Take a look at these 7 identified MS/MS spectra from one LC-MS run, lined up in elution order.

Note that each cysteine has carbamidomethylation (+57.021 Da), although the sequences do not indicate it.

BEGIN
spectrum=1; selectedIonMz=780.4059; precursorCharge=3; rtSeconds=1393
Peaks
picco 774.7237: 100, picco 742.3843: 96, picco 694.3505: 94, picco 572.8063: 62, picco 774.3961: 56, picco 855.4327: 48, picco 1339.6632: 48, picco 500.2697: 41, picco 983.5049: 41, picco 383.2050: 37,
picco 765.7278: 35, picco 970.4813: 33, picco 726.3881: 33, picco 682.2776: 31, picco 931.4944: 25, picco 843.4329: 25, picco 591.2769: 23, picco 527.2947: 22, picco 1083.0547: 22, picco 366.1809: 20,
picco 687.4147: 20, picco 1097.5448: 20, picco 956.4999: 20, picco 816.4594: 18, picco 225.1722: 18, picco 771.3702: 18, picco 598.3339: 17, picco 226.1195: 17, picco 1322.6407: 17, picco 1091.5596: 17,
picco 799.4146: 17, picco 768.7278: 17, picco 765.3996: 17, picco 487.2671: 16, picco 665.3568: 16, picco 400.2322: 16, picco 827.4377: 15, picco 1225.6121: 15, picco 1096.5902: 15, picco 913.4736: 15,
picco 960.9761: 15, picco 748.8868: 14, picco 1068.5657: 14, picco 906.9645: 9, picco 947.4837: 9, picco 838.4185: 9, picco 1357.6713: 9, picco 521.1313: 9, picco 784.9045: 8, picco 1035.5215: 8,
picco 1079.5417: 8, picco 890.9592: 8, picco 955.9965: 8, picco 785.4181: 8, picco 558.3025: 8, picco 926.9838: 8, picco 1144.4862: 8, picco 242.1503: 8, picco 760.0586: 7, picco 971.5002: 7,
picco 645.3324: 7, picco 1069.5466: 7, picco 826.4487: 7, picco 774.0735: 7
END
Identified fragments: 226.1195 [int. PQ], 242.1503 [int. LQ], 383.2050 [y3-NH3], 400.2322 [y3], 487.2671 [y4], 500.2697 [y9^2], 527.2947 [b4], 558.3025 [y5], 598.3339 [b5], 645.3324 [y6], 726.3881 [b6], 742.3843 [y7], 774.0735 [p-H2O^3], 774.3961 [p-NH3^3], 774.7237 [p-NH3^3 isotope], 827.4377 [a7], 838.4185 [b7-NH3], 843.4329 [y8], 855.4327 [b7], 890.9592 [b15^2], 960.9761 [b17-H2O^2], 983.5049 [b8], 1079.5417 [b9-NH3], 1091.5596 [y19^2], 1096.5902 [b9], 1097.5448 [y10-NH3], 1225.6121 [y11-NH3], 1322.6407 [b11-NH3], 1339.6632 [b11]
Leading candidate: RLQEAQEQLQDRTPSASPQR isolated at M+1
Estimated confidence: 0.98

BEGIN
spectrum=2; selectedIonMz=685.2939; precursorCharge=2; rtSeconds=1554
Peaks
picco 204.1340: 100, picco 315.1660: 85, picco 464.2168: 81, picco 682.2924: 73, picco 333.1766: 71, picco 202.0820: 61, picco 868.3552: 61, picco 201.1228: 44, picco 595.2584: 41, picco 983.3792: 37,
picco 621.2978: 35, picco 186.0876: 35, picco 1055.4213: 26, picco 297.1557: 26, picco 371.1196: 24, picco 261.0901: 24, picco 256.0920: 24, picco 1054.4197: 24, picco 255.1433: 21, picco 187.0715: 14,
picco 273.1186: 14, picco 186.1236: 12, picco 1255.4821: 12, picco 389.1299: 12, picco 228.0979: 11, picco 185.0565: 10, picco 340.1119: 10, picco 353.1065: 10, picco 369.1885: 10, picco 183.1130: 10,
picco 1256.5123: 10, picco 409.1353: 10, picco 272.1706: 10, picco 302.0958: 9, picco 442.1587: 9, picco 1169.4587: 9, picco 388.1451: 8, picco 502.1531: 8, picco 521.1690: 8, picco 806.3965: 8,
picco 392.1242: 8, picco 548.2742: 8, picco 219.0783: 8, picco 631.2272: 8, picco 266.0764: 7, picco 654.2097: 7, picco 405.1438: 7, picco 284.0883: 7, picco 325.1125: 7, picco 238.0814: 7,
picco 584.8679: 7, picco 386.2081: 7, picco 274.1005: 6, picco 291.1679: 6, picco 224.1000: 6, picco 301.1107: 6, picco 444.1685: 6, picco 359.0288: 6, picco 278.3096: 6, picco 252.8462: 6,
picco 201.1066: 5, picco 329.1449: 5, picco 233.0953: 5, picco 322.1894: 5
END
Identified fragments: 183.1130 [b2-H2O], 186.0876 [int. NA], 186.1236 [y2-H2O], 187.0715 [int. AD], 201.1228 [b2], 202.0820 [int. SN], 204.1340 [y2], 219.0783 [int. SM], 233.0953 [int. ME-CO], 261.0901 [int. ME], 273.1186 [int. SNA], 284.0883 [int. DGE-H2O], 297.1557 [b3-H2O], 302.0958 [int. DGE], 315.1660 [b3], 333.1766 [y3], 386.2081 [b4], 388.1451 [int. SNAD], 389.1299 [int. DGES], 405.1438 [int. GESM], 464.2168 [y4], 595.2584 [y5], 682.2924 [y6], 868.3552 [y8], 983.3792 [y9], 1054.4197 [y10], 1055.4213 [y10 isotope], 1255.4821 [y12]
Leading candidate: ISNADGESMMEGK isolated at M+1
Estimated confidence: 0.99

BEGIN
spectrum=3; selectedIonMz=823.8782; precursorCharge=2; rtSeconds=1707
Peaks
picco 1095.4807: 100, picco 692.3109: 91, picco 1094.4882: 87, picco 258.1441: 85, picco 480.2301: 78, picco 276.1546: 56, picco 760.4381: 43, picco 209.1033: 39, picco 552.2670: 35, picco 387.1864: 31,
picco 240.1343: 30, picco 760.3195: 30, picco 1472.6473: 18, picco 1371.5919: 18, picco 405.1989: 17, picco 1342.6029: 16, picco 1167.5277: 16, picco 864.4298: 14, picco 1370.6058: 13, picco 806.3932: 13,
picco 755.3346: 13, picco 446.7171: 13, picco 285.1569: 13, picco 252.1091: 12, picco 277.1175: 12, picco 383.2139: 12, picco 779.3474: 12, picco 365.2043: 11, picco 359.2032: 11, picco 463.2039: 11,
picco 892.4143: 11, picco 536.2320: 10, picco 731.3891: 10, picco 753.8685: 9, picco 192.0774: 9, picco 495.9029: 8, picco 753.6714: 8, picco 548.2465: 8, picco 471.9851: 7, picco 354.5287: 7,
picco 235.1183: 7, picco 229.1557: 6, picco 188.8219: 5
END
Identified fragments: 209.1033 [b2], 258.1441 [y2-H2O], 276.1546 [y2], 277.1175 [int. FE], 365.2043 [b3], 387.1864 [y3-H2O], 405.1989 [y3], 446.7171 [b8^2], 463.2039 [b4-NH3], 480.2301 [b4], 552.2670 [y4], 692.3109 [b6], 779.3474 [b7], 1094.4882 [b10], 1342.6029 [a12], 1370.6058 [b12]
Leading candidate: AHRDPDSLSDFEEK isolated at M+1
Estimated confidence: 0.99

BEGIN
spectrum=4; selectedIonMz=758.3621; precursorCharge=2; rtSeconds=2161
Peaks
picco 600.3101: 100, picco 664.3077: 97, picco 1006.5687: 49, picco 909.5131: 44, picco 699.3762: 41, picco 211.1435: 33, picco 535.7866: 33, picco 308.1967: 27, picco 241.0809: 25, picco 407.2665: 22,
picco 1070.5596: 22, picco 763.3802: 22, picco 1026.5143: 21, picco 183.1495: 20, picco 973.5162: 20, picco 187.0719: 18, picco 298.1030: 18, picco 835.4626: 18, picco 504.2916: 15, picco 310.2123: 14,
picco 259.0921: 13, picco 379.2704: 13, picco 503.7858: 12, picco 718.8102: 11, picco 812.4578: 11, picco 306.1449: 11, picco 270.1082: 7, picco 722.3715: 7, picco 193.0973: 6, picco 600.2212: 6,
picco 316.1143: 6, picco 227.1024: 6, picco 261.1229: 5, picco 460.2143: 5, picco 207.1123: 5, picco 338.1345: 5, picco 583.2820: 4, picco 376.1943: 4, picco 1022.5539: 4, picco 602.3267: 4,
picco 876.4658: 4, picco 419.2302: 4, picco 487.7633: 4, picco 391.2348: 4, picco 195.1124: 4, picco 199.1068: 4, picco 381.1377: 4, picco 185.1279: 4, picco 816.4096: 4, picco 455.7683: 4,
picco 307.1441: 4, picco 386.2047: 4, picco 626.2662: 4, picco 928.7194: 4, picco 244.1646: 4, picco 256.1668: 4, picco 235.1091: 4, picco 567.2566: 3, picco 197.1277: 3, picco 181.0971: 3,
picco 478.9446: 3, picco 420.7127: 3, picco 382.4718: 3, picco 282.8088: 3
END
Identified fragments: 187.0719 [b2], 298.1030 [b3-H2O], 308.1967 [int. PPL], 310.2123 [int. PLV], 316.1143 [b3], 407.2665 [int. PPLV], 503.7858 [y10-CH4SO^2], 504.2916 [y10-CH4SO^2 isotope], 535.7866 [y10^2], 567.2566 [y5], 600.3101 [y11^2], 664.3077 [y6], 699.3762 [y7-CH4SO], 763.3802 [y7], 876.4658 [y8], 909.5131 [y9-CH4SO], 973.5162 [y9], 1006.5687 [y10-CH4SO], 1070.5596 [y10]
Leading candidate: EGEEPPLVPTM(+15.99)SGR isolated at M+1
Estimated confidence: 0.99

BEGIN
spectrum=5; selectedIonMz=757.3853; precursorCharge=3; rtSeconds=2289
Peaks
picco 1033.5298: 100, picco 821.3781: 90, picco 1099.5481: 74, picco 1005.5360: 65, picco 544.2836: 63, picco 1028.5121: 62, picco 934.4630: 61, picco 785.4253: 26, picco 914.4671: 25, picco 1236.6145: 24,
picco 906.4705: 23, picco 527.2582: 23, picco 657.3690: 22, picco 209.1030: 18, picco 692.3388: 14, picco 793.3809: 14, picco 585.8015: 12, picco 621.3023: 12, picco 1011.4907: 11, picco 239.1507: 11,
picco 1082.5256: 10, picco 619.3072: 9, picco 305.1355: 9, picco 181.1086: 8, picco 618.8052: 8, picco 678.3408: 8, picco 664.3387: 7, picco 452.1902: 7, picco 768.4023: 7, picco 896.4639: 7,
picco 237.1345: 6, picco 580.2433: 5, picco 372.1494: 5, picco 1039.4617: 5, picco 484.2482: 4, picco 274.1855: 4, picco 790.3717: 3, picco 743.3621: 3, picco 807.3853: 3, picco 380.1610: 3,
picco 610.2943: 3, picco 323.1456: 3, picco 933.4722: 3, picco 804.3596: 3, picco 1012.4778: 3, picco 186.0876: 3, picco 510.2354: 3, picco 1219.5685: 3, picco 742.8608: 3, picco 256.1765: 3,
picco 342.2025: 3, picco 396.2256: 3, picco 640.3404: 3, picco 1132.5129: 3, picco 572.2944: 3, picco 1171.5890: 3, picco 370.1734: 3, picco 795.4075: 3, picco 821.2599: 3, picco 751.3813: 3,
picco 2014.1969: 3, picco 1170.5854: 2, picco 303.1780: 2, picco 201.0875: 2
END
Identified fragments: 181.1086 [int. HA-CO], 186.0876 [int. AN], 201.0875 [int. AE], 209.1030 [int. HA], 237.1345 [int. VH], 239.1507 [b2-NH3], 256.1765 [b2], 303.1780 [y2], 323.1456 [int. HAN], 342.2025 [int. ELV], 370.1734 [int. PSGQ], 372.1494 [int. NEQ], 452.1902 [int. HANE], 527.2582 [y5-NH3], 544.2836 [y5], 585.8015 [b10^2], 610.2943 [y11-NH3^2], 618.8052 [y11^2], 619.3072 [y11^2 isotope], 621.3023 [b5], 640.3404 [y6-NH3], 657.3690 [y6], 664.3387 [a6], 678.3408 [b12^2], 692.3388 [b6], 742.8608 [b13^2], 743.3621 [b13^2 isotope], 751.3813 [p-NH3^3], 768.4023 [y7-NH3], 785.4253 [y7], 793.3809 [a7], 804.3596 [b7-NH3], 821.3781 [b7], 896.4639 [y8-H2O], 906.4705 [a8], 914.4671 [y8], 934.4630 [b8], 1005.5360 [a9], 1011.4907 [y9-NH3], 1028.5121 [y9], 1033.5298 [b9], 1082.5256 [y10-NH3], 1099.5481 [y10], 1170.5854 [b10], 1171.5890 [b10 isotope], 1236.6145 [y11]
Leading candidate: VRDSYAELVHANEQLPSGQR isolated at M+1
Estimated confidence: 0.99

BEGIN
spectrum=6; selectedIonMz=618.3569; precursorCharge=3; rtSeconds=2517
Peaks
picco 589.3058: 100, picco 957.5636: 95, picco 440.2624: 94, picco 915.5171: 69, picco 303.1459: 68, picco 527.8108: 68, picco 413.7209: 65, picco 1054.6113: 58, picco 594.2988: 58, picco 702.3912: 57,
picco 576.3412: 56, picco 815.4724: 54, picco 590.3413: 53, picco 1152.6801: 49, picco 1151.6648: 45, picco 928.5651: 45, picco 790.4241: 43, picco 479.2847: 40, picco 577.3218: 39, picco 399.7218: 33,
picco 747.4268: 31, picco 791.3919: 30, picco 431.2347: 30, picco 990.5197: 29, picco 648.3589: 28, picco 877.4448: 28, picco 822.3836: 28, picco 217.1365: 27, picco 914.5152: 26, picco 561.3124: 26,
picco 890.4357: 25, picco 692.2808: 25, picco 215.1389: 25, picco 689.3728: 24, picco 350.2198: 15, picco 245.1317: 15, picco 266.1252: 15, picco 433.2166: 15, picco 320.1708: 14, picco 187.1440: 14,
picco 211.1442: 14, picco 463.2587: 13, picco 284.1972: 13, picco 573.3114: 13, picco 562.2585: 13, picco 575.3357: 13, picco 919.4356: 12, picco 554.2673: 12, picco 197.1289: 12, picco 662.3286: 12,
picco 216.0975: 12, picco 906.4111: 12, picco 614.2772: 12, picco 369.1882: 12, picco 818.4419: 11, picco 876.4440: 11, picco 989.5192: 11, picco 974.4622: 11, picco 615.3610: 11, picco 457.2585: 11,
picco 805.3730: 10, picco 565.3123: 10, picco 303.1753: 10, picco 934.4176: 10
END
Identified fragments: 284.1972 [b3], 440.2624 [y4], 479.2847 [y9^2], 527.8108 [y10^2], 576.3412 [y11^2], 577.3218 [y5], 615.3610 [int. PPLVAH], 648.3589 [y6], 747.4268 [y7], 957.5636 [y9], 1054.6113 [y10], 1151.6648 [y11]
Leading candidate: AVLTTSQPPPLVAHPPAR isolated at M+1
Estimated confidence: 0.90

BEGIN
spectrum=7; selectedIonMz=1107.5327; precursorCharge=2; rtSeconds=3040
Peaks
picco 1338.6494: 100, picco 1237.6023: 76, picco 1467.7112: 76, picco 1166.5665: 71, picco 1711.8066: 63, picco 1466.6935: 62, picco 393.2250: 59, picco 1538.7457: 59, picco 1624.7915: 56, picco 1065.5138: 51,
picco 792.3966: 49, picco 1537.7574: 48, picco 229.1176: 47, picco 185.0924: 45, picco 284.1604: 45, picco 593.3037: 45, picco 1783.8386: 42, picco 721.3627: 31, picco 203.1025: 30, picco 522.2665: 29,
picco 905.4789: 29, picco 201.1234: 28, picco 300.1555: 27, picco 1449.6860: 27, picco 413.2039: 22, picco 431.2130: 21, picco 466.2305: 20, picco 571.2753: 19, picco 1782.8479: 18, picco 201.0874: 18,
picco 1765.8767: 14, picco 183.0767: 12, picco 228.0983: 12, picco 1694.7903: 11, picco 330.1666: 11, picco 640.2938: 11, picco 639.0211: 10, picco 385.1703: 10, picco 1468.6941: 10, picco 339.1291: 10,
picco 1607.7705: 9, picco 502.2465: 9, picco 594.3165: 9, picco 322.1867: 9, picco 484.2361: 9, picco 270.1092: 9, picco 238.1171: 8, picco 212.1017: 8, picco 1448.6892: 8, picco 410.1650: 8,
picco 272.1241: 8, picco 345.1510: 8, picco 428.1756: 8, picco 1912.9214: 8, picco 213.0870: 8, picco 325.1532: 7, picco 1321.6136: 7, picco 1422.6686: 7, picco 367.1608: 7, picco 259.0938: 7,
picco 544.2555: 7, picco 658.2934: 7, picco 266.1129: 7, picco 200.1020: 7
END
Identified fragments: 183.0767 [int. EA-H2O], 185.0924 [b2-H2O], 200.1020 [int. AQ], 201.0874 [int. EA], 201.1234 [int. TV], 203.1025 [b2], 229.1176 [int. VE], 272.1241 [int. AEA], 284.1604 [b3-H2O], 300.1555 [int. VEA], 322.1867 [y2], 330.1666 [int. TVE], 393.2250 [y3], 413.2039 [b4-H2O], 431.2130 [b4], 484.2361 [b5-H2O], 502.2465 [b5], 522.2665 [y4], 571.2753 [b6-H2O], 593.3037 [y5], 658.2934 [b7-H2O], 721.3627 [y6], 792.3966 [y7], 905.4789 [y8], 1065.5138 [y9], 1166.5665 [y10], 1237.6023 [y11], 1321.6136 [y12-NH3], 1338.6494 [y12], 1448.6892 [y13-H2O], 1449.6860 [y13-NH3], 1466.6935 [y13], 1537.7574 [y14], 1607.7705 [y15-NH3], 1624.7915 [y15], 1694.7903 [y16-NH3], 1711.8066 [y16], 1782.8479 [y17], 1783.8386 [y17 isotope]
Leading candidate: TTVEASSAQTATCLAQAEAFR isolated at M+1
Estimated confidence: 0.99

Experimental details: The sample analysed here came from Leishmania mexicana MHOM/GT/2001/U1103. Sample conditions: strain: MHOM/GT/2001/U1103 Cas9 T7; material: flagellar skeletons (axonemes) of promastigotes; genotype: parental (Cas9 T7); extract: detergent- and salt-insoluble flagellar skeleton fraction. The sample was digested using trypsin. The spectra come from Q Exactive, and fragmentation was by HCD.